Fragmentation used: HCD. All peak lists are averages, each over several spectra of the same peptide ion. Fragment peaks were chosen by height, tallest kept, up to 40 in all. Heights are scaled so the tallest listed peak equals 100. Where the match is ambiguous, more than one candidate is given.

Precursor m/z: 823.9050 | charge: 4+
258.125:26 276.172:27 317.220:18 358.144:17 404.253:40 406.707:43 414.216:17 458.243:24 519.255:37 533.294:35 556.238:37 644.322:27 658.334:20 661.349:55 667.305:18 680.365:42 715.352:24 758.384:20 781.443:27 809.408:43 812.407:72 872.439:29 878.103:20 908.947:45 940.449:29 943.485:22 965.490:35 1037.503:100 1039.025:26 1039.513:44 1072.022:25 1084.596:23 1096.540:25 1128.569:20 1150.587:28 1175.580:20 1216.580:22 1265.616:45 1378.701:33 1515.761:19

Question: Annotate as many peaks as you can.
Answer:
| m/z | ion |
|---|---|
| 258.13 | int. AW |
| 276.17 | b2 |
| 317.22 | y3 |
| 358.14 | int. PME |
| 404.25 | y4 |
| 519.26 | y9++ |
| 533.29 | b4 |
| 644.32 | b5-NH3 |
| 661.35 | b5 |
| 680.37 | y6 |
| 809.41 | y7 |
| 872.44 | b8 |
| 878.10 | y25+++ |
| 908.95 | y16++ |
| 940.45 | y8 |
| 943.49 | b9 |
| 965.49 | y17++ |
| 1037.50 | y9 |
| 1039.03 | y18++ |
| 1039.51 | y18++ isotope |
| 1072.02 | b20++ |
| 1096.54 | y19++ |
| 1128.57 | b21++ |
| 1150.59 | y10 |
| 1175.58 | y21++ |
| 1216.58 | b12 |
| 1265.62 | y11 |
| 1378.70 | y12 |
| 1515.76 | y13 |

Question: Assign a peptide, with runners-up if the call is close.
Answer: FKAWQPGGAGTDFLTEAHLDLPMEFESIGK
Certainty: almost certain, 99%

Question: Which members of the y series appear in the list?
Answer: y3, y4, y6, y7, y8, y9, y10, y11, y12, y13, y16, y17, y18, y19, y21 and y25.

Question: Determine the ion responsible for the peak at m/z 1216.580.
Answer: What appears at m/z 1216.580 is b12, namely the first 12 residues (FKAWQPGGAGTD), charge 1+.

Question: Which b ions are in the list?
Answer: b2, b4, b5, b8, b9, b12, b20 and b21.